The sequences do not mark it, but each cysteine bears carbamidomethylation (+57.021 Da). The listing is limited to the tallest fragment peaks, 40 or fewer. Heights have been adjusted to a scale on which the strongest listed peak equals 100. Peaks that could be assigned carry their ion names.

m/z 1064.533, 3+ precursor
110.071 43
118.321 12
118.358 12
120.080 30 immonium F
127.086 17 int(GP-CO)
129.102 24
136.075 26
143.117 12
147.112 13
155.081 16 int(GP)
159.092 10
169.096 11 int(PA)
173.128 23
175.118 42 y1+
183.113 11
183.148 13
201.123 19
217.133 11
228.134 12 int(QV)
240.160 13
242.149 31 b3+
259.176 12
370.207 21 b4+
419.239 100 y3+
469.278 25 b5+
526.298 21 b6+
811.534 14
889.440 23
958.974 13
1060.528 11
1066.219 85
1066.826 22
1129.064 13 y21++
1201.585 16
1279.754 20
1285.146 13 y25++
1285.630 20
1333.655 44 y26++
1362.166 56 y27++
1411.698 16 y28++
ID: AGLQVGPPAGSPFGAAAPLRPGMPPTMMDPFR (good)
Backbone bonds with an ion: 8 of 31
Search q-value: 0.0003
Cleavage: one end was not made by the enzyme
Order not shown by the fragments: A1-L3, P8-S11, P12-D29, P30-F31

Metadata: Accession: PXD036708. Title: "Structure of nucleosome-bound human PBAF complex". The specimen is from Homo sapiens. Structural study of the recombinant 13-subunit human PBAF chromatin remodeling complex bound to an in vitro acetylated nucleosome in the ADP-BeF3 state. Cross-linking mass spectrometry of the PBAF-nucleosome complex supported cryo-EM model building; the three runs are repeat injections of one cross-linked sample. Conditions of this sample: strain: Expi293F; material: purified recombinant PBAF complex bound to acetylated nucleosome; treatment: DSS cross-linking with ADP-BeF3. The proteins had been digested by trypsin. Measured on Q Exactive (HCD).